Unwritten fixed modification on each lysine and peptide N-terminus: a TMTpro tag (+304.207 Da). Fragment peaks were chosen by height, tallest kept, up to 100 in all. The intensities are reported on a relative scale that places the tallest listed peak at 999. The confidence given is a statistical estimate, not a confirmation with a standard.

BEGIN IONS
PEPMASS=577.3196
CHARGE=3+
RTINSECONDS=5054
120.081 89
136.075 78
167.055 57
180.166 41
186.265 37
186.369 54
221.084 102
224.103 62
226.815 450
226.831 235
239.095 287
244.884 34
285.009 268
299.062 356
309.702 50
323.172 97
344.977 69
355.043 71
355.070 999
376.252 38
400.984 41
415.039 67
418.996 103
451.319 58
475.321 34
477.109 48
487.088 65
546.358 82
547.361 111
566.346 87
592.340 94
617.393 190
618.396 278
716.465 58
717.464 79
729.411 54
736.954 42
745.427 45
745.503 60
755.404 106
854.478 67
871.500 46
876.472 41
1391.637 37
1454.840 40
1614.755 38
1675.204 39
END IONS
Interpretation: WTYVFYDK (confidence 90%)
Mass error: -0.2 ppm | Share of listed intensity explained: 12% | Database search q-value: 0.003 | From protein: Putative lipoprotein (Bd0275, Q6MR26) | Measured neutral mass: 1728.937 Da
Peak annotations:
mz,ion
120.081,Imm-F
136.075,Imm-Y
451.319,y1+
566.346,y2+
592.340,b2+
729.411,y3+
755.404,b3+
854.478,b4+
876.472,y4+

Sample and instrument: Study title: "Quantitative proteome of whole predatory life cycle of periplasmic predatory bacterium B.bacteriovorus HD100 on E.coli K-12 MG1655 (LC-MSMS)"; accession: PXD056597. Sampled organism(s): Bdellovibrio bacteriovorus HD100. Cleavage enzyme: trypsin. Instrument used: Orbitrap Fusion Lumos.